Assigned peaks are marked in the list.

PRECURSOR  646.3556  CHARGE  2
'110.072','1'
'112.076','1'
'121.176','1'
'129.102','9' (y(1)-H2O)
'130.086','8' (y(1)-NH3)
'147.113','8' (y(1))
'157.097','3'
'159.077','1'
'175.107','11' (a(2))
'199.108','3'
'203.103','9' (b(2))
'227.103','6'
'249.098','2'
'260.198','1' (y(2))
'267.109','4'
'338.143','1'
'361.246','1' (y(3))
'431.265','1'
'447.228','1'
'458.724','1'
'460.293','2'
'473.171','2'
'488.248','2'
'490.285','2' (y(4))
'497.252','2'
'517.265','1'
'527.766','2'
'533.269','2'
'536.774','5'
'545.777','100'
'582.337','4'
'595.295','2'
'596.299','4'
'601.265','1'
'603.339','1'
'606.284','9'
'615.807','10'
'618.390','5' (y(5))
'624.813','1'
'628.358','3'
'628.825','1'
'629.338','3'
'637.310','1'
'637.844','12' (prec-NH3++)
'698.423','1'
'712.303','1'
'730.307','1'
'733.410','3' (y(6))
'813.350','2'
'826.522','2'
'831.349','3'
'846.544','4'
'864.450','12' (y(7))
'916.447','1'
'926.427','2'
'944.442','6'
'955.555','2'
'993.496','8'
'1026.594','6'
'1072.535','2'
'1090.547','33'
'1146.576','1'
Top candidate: TTPKMDKETIK
Confidence in the match: secure
Modified residues: none; Formula: C55H98N14O19S; Calculated mass: 1290.6853 Da; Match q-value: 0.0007

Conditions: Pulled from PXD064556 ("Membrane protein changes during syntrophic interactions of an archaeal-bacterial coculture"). The study's record names Nitratidesulfovibrio vulgaris str. Hildenborough and Methanococcus maripaludis S2. Experimental condition: treatment: monoculture; material: whole cells; medium: CCMA medium, anaerobic, 37 °C; time: stationary phase. For digestion, trypsin was used. Fragmentation was carried out by HCD, with Orbitrap Exploris 480 as the instrument.